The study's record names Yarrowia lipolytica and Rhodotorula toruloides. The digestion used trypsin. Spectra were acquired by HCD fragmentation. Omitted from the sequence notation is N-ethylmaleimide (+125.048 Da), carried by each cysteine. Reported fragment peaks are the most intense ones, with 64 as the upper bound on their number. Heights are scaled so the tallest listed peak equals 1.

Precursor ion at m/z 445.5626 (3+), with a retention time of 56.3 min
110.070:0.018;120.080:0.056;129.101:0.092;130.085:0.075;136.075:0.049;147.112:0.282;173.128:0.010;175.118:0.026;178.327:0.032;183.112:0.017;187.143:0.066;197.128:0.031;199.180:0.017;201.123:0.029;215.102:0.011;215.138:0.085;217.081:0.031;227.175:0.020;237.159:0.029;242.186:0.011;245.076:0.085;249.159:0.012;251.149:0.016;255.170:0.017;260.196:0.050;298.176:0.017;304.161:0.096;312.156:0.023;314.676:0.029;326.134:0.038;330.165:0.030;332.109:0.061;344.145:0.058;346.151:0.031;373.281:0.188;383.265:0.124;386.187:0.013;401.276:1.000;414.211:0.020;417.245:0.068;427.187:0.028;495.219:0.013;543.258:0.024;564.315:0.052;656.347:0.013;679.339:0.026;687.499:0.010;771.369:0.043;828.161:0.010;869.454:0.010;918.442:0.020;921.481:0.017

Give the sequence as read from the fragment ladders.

A precursor at m/z 445.5626 with charge 3+ means a neutral mass of 1333.666 Da.

For the y series, read from the C-terminus and start from water plus a proton (19.018):
y1 175.118: +156.100 = R
y2 304.161: +129.043 = E
y3 417.245: +113.084 = L/I
y4 564.315: +147.070 = F
y5 679.339: +115.024 = D
y7 921.481: +242.142 = a gap that fits E + L/I, or K + N (order open)
Step from the last y ion to MH+: 413.19 = a gap, left open

Beginning at a proton (1.007), read the b ions from the N-terminus:
b(n) 414.211: +413.204 = a gap, left open
b(n) 543.258: +129.047 = E
b(n) 656.347: +113.089 = L/I
b(n) 771.369: +115.022 = D
b(n) 918.442: +147.073 = F
Subtracting water and the last b ion from MH+: 398.22 = a gap, left open

Reading, N- to C-terminus: [413.204]ELDFLER (unresolved stretches are given as masses). L is written for L/I.

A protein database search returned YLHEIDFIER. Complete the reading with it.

413.204 = YLH (calculated 413.206)
Peptide mass: 1333.667 Da (calculated).

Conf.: 0.99
Ions assigned: Imm-H at 110.070 | Imm-F at 120.080 | Imm-Y at 136.075 | y1 at 175.118 | a2 at 249.159 | y2 at 304.161 | b6++ at 386.187 | b3 at 414.211 | y3 at 417.245 | b4 at 543.258 | y4 at 564.315 | b5 at 656.347 | y5 at 679.339 | b6 at 771.369 | b7 at 918.442 | y7 at 921.481